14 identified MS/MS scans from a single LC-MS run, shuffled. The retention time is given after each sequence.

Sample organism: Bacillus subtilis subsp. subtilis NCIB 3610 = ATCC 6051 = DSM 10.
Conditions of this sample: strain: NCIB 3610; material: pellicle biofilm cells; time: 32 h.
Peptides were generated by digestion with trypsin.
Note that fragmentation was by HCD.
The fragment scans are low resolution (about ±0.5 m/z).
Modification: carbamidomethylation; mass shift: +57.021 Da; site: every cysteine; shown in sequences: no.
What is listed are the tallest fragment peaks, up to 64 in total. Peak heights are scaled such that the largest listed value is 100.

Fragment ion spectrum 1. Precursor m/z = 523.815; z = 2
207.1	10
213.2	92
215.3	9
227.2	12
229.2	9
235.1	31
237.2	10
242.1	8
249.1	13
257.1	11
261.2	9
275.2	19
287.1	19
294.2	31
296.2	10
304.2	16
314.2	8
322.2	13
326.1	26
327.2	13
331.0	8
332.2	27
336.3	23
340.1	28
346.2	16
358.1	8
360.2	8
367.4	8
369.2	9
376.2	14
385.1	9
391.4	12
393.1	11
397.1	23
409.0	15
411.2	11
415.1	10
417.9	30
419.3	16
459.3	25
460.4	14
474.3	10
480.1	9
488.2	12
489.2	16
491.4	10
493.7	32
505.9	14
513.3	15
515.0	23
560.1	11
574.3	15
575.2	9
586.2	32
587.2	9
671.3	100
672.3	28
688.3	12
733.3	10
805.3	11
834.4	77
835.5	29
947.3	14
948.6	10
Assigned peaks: 213.2 = b_2, 275.2 = y_2, 336.3 = y_6++, 346.2 = y_3, 358.1 = b_3-H2O, 376.2 = b_3, 417.9 = y_7++, 459.3 = y_4, 474.3 = y_8++, 515.0 = parent-H2O++, 574.3 = y_5, 671.3 = y_6, 672.3 = y_6 isotope, 834.4 = y_7, 835.5 = y_7 isotope
Top hit: VLYPDIAKK 99%
RT: 28.0 min

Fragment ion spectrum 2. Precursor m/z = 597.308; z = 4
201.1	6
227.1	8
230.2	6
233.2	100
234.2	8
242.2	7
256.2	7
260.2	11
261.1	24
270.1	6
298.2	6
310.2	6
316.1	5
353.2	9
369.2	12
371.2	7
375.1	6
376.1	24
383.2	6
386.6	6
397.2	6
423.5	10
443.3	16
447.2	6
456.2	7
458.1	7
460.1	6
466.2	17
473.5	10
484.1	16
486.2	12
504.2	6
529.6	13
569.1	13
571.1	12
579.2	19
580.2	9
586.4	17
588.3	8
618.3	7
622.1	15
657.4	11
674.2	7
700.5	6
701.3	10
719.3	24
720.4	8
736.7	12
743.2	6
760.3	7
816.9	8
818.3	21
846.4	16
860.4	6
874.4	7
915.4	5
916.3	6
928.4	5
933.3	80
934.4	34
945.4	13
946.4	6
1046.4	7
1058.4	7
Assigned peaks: 242.2 = b_2, 353.2 = b_3-H2O, 371.2 = b_3, 443.3 = y_4, 473.5 = y_8++, 529.6 = y_15+++ or y_9++, 586.4 = y_10++, 622.1 = y_11++, 657.4 = y_12++, 701.3 = y_13++, 736.7 = y_14++, 846.4 = y_7, 915.4 = b_7, 945.4 = y_8, 946.4 = y_8 isotope, 1058.4 = y_9
Top hit: LKEENWDASAALLVCDKPQAK 99%
RT: 39.3 min

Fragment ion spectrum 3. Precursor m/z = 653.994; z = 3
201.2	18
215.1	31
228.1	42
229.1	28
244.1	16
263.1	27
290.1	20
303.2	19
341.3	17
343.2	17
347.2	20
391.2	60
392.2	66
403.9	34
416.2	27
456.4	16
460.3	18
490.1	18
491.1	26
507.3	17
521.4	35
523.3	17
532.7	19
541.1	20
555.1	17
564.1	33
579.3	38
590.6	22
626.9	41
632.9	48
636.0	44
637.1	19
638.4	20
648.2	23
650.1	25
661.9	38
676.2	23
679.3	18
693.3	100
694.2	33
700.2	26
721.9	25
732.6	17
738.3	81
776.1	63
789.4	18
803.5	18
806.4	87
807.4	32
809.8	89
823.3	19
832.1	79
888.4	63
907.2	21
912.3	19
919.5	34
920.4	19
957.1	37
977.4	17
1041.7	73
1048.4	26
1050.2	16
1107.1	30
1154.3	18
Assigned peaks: 290.1 = y_4++, 303.2 = y_2, 347.2 = y_5++, 391.2 = b_7++ or b_4, 416.2 = y_3, 460.3 = y_7++, 491.1 = a_5, 521.4 = b_9++, 579.3 = y_4, 693.3 = y_5, 694.2 = y_5 isotope, 789.4 = y_6-NH3, 806.4 = y_6, 807.4 = y_6 isotope, 907.2 = y_15++, 912.3 = b_8, 919.5 = y_7, 920.4 = y_7 isotope, 1048.4 = y_8, 1154.3 = b_10
Top hit: M(ox)AGDKFDMEILNYIKR 98%
RT: 47.7 min

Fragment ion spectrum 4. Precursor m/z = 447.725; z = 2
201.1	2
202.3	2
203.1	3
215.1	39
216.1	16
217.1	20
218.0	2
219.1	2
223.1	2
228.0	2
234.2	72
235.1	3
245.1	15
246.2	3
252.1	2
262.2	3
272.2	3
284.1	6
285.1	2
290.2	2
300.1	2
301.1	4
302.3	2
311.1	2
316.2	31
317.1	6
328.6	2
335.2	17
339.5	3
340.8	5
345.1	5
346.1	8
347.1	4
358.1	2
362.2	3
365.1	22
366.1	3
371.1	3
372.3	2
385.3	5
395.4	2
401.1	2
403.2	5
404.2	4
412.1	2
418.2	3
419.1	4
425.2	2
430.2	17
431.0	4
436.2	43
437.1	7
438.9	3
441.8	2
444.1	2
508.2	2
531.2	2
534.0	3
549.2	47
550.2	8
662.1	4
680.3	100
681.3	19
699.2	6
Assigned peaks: 215.1 = b_2, 217.1 = y_2-NH3, 234.2 = y_2, 346.1 = b_3, 365.1 = y_3, 366.1 = y_3 isotope, 418.2 = y_4-H2O, 419.1 = y_4-NH3, 436.2 = y_4, 437.1 = y_4 isotope, 549.2 = y_5, 550.2 = y_5 isotope, 680.3 = y_6, 681.3 = y_6 isotope
Top hit: DVMLAMSK 99%
RT: 33.0 min

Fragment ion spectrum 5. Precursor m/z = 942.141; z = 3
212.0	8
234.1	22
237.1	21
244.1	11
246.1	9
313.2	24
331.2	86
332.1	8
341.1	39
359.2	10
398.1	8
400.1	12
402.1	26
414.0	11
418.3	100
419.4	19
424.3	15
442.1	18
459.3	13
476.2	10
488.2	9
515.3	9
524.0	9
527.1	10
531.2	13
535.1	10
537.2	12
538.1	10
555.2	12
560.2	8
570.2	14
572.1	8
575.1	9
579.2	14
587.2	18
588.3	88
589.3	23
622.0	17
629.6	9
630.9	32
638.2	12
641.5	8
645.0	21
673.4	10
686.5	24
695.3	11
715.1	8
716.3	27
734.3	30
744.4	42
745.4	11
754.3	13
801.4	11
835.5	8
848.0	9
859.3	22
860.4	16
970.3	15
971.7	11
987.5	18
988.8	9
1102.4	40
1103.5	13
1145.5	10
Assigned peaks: 234.1 = y_2, 313.2 = y_3-H2O, 331.2 = y_3, 400.1 = y_4-H2O, 402.1 = b_4, 418.3 = y_4, 419.4 = y_4 isotope, 442.1 = b_5-NH3, 459.3 = b_5, 531.2 = y_5, 587.2 = b_6, 588.3 = y_6, 589.3 = y_6 isotope, 645.0 = b_13++, 695.3 = b_14++, 716.3 = b_7-H2O, 734.3 = b_7, 744.4 = y_8, 745.4 = y_8 isotope, 859.3 = y_9, 860.4 = y_9 isotope, 987.5 = y_10, 1102.4 = y_11, 1103.5 = y_11 isotope
Top hit: KASDGKFPGGETLTYGLDQDGVGISPSK 99%
RT: 40.6 min

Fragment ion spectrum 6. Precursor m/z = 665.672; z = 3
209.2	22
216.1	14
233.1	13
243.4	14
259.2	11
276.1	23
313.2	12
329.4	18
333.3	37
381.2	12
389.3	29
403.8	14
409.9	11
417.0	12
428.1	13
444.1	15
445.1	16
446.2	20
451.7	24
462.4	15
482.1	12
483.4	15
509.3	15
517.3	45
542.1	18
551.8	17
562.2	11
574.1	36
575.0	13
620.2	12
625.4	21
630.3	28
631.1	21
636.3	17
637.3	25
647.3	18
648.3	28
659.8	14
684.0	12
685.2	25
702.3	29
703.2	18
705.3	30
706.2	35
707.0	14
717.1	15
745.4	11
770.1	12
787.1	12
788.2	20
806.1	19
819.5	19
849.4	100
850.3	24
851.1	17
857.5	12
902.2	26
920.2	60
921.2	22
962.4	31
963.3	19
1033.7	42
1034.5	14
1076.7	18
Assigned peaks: 209.2 = b_2, 276.1 = y_2, 333.3 = y_3, 403.8 = b_7++, 482.1 = y_8++, 517.3 = b_9++, 542.1 = b_5, 574.1 = y_5, 575.0 = y_5 isotope, 647.3 = b_11++, 659.8 = parent-H2O+++, 702.3 = y_6, 705.3 = b_6, 806.1 = b_7, 849.4 = y_7, 850.3 = y_7 isotope, 920.2 = b_8, 921.2 = b_8 isotope, 962.4 = y_8 or y_16++, 1033.7 = b_9, 1034.5 = b_9 isotope
Top hit: AHFDAYTNLIFQIQGEK 99%
RT: 73.0 min

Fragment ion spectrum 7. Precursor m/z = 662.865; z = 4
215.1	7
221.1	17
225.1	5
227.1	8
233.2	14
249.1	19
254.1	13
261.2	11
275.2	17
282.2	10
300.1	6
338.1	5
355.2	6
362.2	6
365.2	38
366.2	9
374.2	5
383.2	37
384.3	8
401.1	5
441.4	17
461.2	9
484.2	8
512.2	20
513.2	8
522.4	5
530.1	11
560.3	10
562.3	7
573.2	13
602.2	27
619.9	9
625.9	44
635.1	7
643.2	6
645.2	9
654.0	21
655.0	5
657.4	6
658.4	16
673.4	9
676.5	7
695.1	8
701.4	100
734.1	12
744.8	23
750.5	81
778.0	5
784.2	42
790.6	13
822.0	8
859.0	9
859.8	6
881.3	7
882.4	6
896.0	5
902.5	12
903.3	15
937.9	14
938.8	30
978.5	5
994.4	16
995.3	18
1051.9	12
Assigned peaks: 275.2 = y_2, 282.2 = b_3-H2O, 300.1 = b_3, 383.2 = b_4-H2O, 384.3 = b_4-H2O isotope, 401.1 = b_4, 441.4 = y_8++, 461.2 = y_4, 560.3 = y_5, 562.3 = y_10++, 573.2 = y_15+++, 602.2 = y_16+++, 625.9 = y_17+++, 658.4 = parent-H2O++++, 673.4 = y_6, 676.5 = y_12++, 701.4 = y_19+++, 734.1 = y_13++, 750.5 = y_20+++, 784.2 = y_21+++, 790.6 = y_14++, 859.0 = y_15++, 902.5 = y_16++, 937.9 = y_17++, 994.4 = y_18++
Top hit: EGLTFILASHLDEVLEHALVGEKK 99%
RT: 65.2 min

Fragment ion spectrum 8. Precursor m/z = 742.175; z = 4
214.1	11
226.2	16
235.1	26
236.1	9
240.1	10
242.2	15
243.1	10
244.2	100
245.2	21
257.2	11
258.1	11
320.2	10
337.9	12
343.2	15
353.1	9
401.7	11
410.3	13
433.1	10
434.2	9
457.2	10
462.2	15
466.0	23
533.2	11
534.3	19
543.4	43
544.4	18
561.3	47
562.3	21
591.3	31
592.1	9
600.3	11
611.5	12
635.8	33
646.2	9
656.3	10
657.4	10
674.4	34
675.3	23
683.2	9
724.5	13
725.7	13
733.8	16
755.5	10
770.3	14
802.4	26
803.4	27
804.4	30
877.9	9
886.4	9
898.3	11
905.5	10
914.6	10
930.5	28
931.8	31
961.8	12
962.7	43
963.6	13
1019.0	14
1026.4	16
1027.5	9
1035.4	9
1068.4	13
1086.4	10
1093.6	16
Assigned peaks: 214.1 = a_2, 242.2 = b_2, 244.2 = y_2, 337.9 = b_6++, 343.2 = y_3, 401.7 = b_7++, 462.2 = b_4, 466.0 = b_8++, 543.4 = y_5, 544.4 = y_5 isotope, 561.3 = b_5, 562.3 = b_5 isotope, 656.3 = y_6 or b_6-H2O, 657.4 = b_6-NH3, 674.4 = b_6, 770.3 = y_7, 802.4 = b_7, 803.4 = y_14++, 930.5 = b_8, 1019.0 = y_18++
Top hit: KIGYVIQQIGLFPHMTIQQNISLVPK 99%
RT: 57.7 min

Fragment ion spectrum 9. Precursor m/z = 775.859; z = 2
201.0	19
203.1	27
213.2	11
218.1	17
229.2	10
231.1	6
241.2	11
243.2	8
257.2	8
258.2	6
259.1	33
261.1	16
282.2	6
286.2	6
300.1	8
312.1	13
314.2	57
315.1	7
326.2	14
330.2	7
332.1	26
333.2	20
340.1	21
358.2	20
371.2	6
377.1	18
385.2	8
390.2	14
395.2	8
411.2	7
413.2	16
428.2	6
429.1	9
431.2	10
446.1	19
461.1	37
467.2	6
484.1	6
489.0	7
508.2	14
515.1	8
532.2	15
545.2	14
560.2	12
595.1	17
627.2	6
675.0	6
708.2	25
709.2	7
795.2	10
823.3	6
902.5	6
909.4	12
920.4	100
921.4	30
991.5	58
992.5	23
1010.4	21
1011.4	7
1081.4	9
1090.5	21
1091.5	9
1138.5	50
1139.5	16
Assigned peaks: 203.1 = b_2, 259.1 = y_2-NH3, 314.2 = b_3-H2O, 332.1 = b_3, 377.1 = y_3, 461.1 = b_4, 508.2 = y_4, 532.2 = a_5, 560.2 = b_5, 595.1 = y_5, 675.0 = y_12++, 708.2 = y_6, 709.2 = y_6 isotope, 823.3 = y_7, 902.5 = y_8-H2O, 920.4 = y_8, 921.4 = y_8 isotope, 991.5 = y_9, 992.5 = y_9 isotope, 1090.5 = y_10, 1091.5 = y_10 isotope
Top hit: AMEEVAPDLSMTEK 99%
RT: 37.7 min

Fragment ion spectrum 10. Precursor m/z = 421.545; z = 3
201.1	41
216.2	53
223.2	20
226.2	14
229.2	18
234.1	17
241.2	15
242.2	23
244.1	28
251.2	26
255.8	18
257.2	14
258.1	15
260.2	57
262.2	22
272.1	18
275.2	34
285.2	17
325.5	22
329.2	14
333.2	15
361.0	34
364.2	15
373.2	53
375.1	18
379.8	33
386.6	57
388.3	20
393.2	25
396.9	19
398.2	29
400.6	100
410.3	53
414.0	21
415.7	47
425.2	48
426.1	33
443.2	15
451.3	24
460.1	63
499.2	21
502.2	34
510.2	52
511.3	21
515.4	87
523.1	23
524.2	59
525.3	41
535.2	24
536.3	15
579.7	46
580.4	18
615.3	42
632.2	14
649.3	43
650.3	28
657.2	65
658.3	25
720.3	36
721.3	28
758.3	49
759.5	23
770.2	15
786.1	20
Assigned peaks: 216.2 = b_2, 255.8 = y_4++, 260.2 = y_2, 329.2 = y_5++, 373.2 = y_3, 379.8 = y_6++, 415.7 = parent-H2O+++, 460.1 = y_7++, 502.2 = b_8++, 510.2 = y_4, 511.3 = y_4 isotope, 524.2 = y_8++, 657.2 = y_5, 658.3 = y_5 isotope, 758.3 = y_6, 759.5 = y_6 isotope
Top hit: SQECTFHILK 99%
RT: 31.3 min

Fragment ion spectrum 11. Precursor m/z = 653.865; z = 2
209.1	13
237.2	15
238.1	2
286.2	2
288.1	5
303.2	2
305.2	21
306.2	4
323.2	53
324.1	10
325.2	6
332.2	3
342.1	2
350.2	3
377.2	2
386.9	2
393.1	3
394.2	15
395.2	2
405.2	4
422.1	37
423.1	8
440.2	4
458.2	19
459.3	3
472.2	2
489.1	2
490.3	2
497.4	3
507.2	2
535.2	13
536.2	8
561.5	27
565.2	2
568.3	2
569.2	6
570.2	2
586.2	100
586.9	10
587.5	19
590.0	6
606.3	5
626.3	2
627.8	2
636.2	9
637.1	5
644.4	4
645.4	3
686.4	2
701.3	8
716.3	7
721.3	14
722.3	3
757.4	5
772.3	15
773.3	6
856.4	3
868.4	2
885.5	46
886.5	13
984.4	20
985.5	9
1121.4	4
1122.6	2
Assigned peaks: 303.2 = y_2, 305.2 = b_3-H2O, 323.2 = b_3, 386.9 = y_7++, 394.2 = a_4, 405.2 = b_4-NH3, 422.1 = b_4, 423.1 = b_4 isotope, 472.2 = y_4-NH3, 507.2 = a_5, 535.2 = b_5, 561.5 = y_10++, 568.3 = y_5-H2O, 569.2 = y_5-NH3, 570.2 = y_5-NH3 isotope, 586.2 = y_5, 606.3 = b_6, 701.3 = y_6, 721.3 = b_7, 722.3 = b_7 isotope, 772.3 = y_7, 773.3 = y_7 isotope, 885.5 = y_8, 886.5 = y_8 isotope, 984.4 = y_9, 985.5 = y_9 isotope, 1121.4 = y_10, 1122.6 = y_10 isotope
Top hit: GQHVIADPSVRK 99%
RT: 18.9 min

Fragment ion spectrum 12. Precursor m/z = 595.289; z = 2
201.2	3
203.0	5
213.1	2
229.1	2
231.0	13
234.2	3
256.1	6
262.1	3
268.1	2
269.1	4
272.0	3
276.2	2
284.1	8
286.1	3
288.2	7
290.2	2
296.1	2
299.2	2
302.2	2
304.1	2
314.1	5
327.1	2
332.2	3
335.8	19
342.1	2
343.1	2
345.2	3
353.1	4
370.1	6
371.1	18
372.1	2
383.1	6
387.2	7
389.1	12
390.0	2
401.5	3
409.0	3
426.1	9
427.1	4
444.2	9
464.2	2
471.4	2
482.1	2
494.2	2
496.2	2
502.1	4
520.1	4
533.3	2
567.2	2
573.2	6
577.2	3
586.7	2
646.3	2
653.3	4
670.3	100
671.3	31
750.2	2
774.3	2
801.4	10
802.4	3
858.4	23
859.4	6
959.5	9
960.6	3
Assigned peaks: 203.0 = a_2, 231.0 = b_2, 288.2 = y_2, 304.1 = a_3, 314.1 = b_3-H2O, 332.2 = b_3, 335.8 = y_5++, 371.1 = b_4-H2O, 372.1 = b_4-H2O isotope, 387.2 = y_3, 389.1 = b_4, 390.0 = b_4 isotope, 502.1 = b_5-H2O, 520.1 = b_5, 573.2 = y_4, 653.3 = y_5-NH3, 670.3 = y_5, 671.3 = y_5 isotope, 801.4 = y_6, 802.4 = y_6 isotope, 858.4 = y_7, 859.4 = y_7 isotope, 959.5 = y_8, 960.6 = y_8 isotope
Top hit: DDTGMPWVLR 99%
RT: 48.3 min

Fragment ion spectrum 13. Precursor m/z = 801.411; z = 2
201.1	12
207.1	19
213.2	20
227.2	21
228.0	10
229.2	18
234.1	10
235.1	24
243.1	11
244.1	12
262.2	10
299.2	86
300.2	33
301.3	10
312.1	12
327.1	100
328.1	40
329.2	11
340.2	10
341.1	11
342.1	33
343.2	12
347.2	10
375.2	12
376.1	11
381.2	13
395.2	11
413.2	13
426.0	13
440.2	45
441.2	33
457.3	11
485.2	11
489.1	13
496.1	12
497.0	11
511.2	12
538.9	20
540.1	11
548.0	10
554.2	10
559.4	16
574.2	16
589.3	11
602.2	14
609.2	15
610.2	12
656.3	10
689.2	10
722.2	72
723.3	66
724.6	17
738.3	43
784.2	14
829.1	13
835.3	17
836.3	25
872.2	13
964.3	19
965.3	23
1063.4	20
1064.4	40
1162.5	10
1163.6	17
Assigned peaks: 234.1 = y_2, 299.2 = a_2, 327.1 = b_2, 381.2 = y_3, 440.2 = b_3, 496.1 = y_4, 511.2 = a_4, 722.2 = y_6, 835.3 = y_7, 964.3 = y_8, 1063.4 = y_9, 1162.5 = y_10
Top hit: YYLVVEIPEDFSK 99%
RT: 54.6 min

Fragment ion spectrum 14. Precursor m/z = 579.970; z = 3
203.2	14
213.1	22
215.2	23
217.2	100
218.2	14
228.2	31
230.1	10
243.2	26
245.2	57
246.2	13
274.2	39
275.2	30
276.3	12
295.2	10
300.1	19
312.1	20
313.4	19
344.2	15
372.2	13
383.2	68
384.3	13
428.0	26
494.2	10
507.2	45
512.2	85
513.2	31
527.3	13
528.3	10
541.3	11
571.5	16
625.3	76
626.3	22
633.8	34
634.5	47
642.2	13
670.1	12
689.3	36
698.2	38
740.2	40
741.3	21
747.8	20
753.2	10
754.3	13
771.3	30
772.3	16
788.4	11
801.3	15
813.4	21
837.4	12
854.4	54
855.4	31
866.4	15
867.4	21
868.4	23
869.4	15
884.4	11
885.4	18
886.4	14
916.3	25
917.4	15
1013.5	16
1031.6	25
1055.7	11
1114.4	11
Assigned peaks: 217.2 = a_2, 245.2 = b_2, 312.1 = y_2, 344.2 = b_3, 383.2 = y_3, 384.3 = y_3 isotope, 494.2 = y_4-H2O, 512.2 = y_4, 513.2 = y_4 isotope, 541.3 = a_5, 625.3 = y_5, 626.3 = y_5 isotope, 633.8 = y_11++, 698.2 = y_12++, 740.2 = y_6, 741.3 = y_6 isotope, 771.3 = b_7, 772.3 = b_7 isotope, 837.4 = y_7-NH3, 854.4 = y_7, 855.4 = y_7 isotope, 884.4 = b_8
Top hit: IMVKPDSINDLEAHR 99%
RT: 32.3 min